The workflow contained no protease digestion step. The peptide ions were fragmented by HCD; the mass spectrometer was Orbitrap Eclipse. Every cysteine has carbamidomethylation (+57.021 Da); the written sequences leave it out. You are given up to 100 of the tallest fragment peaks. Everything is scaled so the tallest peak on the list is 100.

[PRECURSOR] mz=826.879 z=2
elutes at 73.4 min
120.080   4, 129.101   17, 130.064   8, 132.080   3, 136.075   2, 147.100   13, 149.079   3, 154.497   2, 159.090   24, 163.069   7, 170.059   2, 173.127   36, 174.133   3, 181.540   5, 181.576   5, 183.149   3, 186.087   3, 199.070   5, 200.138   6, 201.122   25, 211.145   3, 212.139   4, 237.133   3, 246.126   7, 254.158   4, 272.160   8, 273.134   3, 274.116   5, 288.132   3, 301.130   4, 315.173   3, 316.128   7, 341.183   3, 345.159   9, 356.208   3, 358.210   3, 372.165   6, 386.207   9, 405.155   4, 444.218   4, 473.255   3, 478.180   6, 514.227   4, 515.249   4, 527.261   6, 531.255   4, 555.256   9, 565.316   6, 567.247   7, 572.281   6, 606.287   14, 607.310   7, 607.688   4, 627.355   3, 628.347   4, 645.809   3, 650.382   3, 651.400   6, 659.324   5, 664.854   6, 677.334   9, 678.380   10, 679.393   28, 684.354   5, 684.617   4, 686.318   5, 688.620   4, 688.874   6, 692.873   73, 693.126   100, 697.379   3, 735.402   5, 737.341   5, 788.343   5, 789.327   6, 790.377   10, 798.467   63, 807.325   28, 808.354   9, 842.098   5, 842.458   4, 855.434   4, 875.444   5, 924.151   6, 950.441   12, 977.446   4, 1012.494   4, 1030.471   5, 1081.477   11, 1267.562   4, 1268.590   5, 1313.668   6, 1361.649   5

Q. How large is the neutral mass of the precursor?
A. Taking the proton mass 1.00728 off the m/z and then multiplying by 2 gives 1651.743 Da.

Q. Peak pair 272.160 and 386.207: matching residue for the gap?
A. The observed gap, 114.047, agrees with the residue mass of asparagine (N), 114.043.

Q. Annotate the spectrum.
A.
y2: 163.069
y5: 606.287
y6: 677.334
y8: 950.441
y9: 1081.477
y10: 1267.562
b2: 201.122
b3: 272.160
b4: 386.207
b5: 572.281
b11: 1361.649
y6-H2O: 659.324
b5-NH3: 555.256
b12-NH3²⁺: 737.341
a2: 173.127
a4: 358.210
int CLA: 345.159
int ANW: 372.165
int CLAK: 473.255
int KWES: 531.255
imm(W): 159.090
a2+i: 174.133

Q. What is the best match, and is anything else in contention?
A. SLANWMCLAKWESG
Match confidence: very high